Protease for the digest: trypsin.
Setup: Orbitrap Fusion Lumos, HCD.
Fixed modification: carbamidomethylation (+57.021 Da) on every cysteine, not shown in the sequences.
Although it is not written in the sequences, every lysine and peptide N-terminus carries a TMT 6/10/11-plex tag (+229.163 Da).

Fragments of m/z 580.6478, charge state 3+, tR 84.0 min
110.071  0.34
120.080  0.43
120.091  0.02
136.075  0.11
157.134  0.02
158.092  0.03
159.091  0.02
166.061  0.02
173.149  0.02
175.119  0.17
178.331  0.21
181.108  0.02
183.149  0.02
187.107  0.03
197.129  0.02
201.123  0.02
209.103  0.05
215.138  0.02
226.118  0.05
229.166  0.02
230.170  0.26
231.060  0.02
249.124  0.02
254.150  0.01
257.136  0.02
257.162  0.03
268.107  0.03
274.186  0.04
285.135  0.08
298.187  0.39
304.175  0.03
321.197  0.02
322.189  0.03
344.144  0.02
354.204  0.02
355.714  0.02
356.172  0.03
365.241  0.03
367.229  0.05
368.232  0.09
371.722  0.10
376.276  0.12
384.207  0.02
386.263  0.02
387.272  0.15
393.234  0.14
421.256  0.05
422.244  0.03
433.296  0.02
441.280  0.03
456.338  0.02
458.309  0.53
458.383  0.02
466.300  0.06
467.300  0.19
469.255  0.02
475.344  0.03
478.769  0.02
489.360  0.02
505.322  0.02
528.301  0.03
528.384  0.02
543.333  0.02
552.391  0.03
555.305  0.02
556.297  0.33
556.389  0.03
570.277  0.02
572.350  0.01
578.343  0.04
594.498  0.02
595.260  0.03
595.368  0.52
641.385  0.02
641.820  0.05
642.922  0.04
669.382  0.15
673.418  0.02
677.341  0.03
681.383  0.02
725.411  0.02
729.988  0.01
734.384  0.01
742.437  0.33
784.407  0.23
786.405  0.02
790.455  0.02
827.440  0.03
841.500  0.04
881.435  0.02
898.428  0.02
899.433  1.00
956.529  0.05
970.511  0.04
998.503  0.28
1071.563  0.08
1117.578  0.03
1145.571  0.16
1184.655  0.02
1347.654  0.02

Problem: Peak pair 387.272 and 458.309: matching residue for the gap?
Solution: The gap amounts to 71.037; the matching residue is alanine (A) at residue mass 71.037.

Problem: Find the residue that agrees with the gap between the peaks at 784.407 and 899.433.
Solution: The gap amounts to 115.026; the matching residue is aspartate (D) at residue mass 115.027.

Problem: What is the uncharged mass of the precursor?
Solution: First m/z − 1.00728, then × 3: 1738.922 Da.

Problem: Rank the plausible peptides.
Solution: YYIDDVFHALVR (prob. 99%)

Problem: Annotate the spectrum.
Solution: imm. H (110.071); imm. F (120.080); imm. Y (136.075); y1-NH3 (158.092); y1 (175.119); int. HA-CO (181.108); int. HA (209.103); cleaved tag (230.170); int. DD (231.060); y2-NH3 (257.162); y2 (274.186); int. FH (285.135); y5²⁺ (298.187); int. HAL (322.189); int. IDD (344.144); int. FHA (356.172); a1 (365.241); y6²⁺ (371.722); y3 (387.272); b1 (393.234); y7²⁺ (421.256); y4-NH3 (441.280); y4 (458.309); int. FHAL (469.255); y8²⁺ (478.769); a2 (528.301); b2 (556.297); y5-NH3 (578.343); y5 (595.368); a3 (641.385); b8²⁺ (641.820); b3 (669.382); b9²⁺ (677.341); y6-NH3 (725.411); y6 (742.437); b4 (784.407); y7 (841.500); b5 (899.433); y8 (956.529); a6 (970.511); b6 (998.503); y9 (1071.563); a7 (1117.578); b7 (1145.571)

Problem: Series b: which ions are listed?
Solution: b1, b2, b3, b4, b5, b6, b7, b8 and b9.

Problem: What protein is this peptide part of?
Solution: GTP-binding protein Rit1 (RIT1, Q92963), residues 169 to 180.